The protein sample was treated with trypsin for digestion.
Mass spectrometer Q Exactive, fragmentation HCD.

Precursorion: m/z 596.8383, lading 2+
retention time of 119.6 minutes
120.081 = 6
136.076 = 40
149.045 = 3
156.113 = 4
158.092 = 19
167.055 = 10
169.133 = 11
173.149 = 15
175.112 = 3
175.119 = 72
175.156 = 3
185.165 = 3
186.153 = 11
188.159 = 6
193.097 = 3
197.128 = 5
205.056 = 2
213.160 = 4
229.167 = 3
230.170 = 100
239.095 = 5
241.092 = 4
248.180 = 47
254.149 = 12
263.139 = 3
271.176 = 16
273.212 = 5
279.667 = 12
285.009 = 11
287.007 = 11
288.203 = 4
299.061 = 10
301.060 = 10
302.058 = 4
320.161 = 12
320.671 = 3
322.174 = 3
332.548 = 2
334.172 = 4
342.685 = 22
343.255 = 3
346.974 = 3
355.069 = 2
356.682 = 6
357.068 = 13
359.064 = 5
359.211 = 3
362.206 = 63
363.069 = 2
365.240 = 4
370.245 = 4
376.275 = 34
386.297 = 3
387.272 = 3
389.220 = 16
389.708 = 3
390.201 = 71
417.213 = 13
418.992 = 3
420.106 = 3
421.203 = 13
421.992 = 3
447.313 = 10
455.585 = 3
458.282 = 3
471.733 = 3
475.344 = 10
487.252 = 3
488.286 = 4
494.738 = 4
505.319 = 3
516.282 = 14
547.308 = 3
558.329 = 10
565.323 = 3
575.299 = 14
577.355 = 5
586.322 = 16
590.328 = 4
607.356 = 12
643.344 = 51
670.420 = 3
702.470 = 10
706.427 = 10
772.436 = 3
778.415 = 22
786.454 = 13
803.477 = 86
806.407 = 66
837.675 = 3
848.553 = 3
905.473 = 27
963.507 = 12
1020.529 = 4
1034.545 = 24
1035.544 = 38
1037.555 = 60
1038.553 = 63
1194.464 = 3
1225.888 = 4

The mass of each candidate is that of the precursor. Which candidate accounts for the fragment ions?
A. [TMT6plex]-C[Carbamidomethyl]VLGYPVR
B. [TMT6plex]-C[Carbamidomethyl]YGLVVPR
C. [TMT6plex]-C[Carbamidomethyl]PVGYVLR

C; [TMT6plex]-C[Carbamidomethyl]PVGYVLR. Matched ions (b and y): 3 for A, 3 for B and 12 for C.

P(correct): 99%
Explained peaks:
175.119 y1 +R
288.203 y2 +L
387.272 y3 +V
607.356 y5 +GY
706.427 y6 +V
803.477 y7 +P
390.201 b1 +[TMT6plex]-C[Carbamidomethyl]
487.252 b2 +P
586.322 b3 +V
643.344 b4 +G
806.407 b5 +Y
905.473 b6 +V
158.092 y1-NH3
271.176 y2-NH3
370.245 y3-NH3
590.328 y5-NH3
786.454 y7-NH3
362.206 a1
558.329 a3
778.415 a5
169.133 int PV-CO
185.165 int VL-CO
197.128 int PV
213.160 int VL
254.149 int PVG
263.139 int YV
320.161 int VGY
417.213 int PVGY
516.282 int PVGYV
136.076 immonium Y
230.170 cleaved tag